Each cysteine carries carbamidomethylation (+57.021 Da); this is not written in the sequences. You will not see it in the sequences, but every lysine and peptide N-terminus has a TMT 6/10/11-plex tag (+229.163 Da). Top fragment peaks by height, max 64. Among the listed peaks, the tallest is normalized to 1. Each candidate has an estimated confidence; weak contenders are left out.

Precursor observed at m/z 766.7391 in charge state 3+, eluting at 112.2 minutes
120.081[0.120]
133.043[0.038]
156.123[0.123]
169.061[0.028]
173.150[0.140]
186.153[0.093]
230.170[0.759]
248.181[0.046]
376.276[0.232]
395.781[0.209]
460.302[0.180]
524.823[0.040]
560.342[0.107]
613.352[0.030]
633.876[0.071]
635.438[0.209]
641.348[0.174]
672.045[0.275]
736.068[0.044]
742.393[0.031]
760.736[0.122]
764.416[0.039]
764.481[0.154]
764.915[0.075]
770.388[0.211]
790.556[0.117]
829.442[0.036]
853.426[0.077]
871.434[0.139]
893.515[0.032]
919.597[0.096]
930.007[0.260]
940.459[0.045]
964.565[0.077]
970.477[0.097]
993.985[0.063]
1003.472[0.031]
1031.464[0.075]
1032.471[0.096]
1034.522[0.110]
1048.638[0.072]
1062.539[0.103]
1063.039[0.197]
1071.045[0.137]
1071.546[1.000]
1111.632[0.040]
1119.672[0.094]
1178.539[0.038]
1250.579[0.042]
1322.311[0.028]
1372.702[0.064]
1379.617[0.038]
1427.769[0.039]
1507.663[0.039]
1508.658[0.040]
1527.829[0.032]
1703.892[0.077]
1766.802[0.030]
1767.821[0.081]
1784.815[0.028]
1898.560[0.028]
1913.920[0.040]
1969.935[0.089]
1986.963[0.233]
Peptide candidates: no reliable match

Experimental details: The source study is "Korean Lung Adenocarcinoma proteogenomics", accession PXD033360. Source organism: Homo sapiens. Digested with trypsin. Instrument: Q Exactive; fragmentation: HCD.